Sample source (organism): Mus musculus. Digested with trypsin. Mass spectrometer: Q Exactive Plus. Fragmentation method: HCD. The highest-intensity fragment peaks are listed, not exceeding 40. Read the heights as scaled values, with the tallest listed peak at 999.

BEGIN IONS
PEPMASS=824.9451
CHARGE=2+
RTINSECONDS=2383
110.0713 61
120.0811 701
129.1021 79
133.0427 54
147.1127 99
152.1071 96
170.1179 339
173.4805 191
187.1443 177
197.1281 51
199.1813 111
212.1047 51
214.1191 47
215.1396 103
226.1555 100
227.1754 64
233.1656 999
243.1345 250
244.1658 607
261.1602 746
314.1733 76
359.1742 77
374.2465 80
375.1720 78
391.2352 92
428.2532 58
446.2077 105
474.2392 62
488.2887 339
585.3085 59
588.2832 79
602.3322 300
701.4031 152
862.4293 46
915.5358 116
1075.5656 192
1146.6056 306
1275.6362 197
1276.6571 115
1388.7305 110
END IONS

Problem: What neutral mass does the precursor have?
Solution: Neutral mass = 2 × (m/z − 1.00728) = 1647.876 Da.

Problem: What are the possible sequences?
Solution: FLLEAC[Carbamidomethyl]K[hydroxyisobutyryl]VNPFPK
Assignment confidence: good, 90%
Not ruled out: none

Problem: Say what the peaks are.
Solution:
immonium F: 120.08
y1-H2O: 129.10
immonium C(cam): 133.04
y1: 147.11
int. LL-CO: 199.18
int. NP: 212.10
int. VN: 214.12
int. LE-CO: 215.14
y2-H2O: 226.16
int. LL: 227.18
a2: 233.17
int. LE: 243.13
y2: 244.17
b2: 261.16
int. LEA: 314.17
int. NPF: 359.17
b3: 374.25
int. C[Carbamidomethyl]K[hydroxyisobutyryl]: 375.17
y3: 391.24
int. K[hydroxyisobutyryl]VN: 428.25
int. AC[Carbamidomethyl]K[hydroxyisobutyryl]: 446.21
int. C[Carbamidomethyl]K[hydroxyisobutyryl]V: 474.24
y4: 488.29
y5-NH3: 585.31
int. C[Carbamidomethyl]K[hydroxyisobutyryl]VN: 588.28
y5: 602.33
y6: 701.40
y7: 915.54
y8: 1075.57
y9: 1146.61
y10: 1275.64
y11: 1388.73

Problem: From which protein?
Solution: Glutaminase kidney isoform, mitochondrial (Gls, D3Z7P3), residues 609 to 621.

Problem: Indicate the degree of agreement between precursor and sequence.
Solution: Theoretical m/z = 824.9420, thus error = +3.8 ppm.

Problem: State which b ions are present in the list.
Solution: b2 and b3.

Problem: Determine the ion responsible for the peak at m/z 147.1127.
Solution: The ion observed at m/z 147.1127 is y1. It represents the last residue (K), charge 1+.